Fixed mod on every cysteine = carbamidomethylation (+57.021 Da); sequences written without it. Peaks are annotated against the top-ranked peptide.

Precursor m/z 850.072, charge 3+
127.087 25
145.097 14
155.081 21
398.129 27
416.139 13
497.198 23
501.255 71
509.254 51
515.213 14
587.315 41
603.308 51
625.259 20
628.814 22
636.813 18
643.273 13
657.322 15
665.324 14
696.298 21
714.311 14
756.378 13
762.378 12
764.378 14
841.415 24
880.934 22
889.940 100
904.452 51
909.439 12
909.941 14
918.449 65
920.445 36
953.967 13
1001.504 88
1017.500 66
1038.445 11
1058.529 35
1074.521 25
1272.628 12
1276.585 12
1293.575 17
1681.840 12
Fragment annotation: 127.09 (internal-GP-CO); 155.08 (internal-GP); 398.13 (b5-NH3); 497.20 (b6-NH3); 509.25 (y11^2); 587.32 (y7); 625.26 (b8-NH3); 636.81 (y14^2); 665.32 (y15^2); 696.30 (b9-NH3); 764.38 (y17^2); 841.42 (y19^2); 880.93 (y20-H2O^2); 889.94 (y20^2); 904.45 (y10); 909.44 (y21-H2O^2); 909.94 (y21-NH3^2); 918.45 (y21^2); 953.97 (y22^2); 1017.50 (y11); 1058.53 (y25-H2O^2); 1074.52 (y12); 1272.63 (y14); 1276.59 (b16)
Top hit: GNDGAVGAAGPPGPTGPTGP(ox)P(ox)GFP(ox)GAAGAK (20%); or GNDGAVGAAGPPGPTGP(ox)TGPP(ox)GFP(ox)GAAGAK (15%)
Observed mass: 2547.194 Da

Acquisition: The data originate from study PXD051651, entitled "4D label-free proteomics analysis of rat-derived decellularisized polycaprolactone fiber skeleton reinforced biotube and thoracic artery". organism=Rattus norvegicus. Sample conditions: material: decellularized polycaprolactone fiber reinforced biotube. Digested with trypsin. The spectra come from Orbitrap Fusion, and fragmentation was by HCD.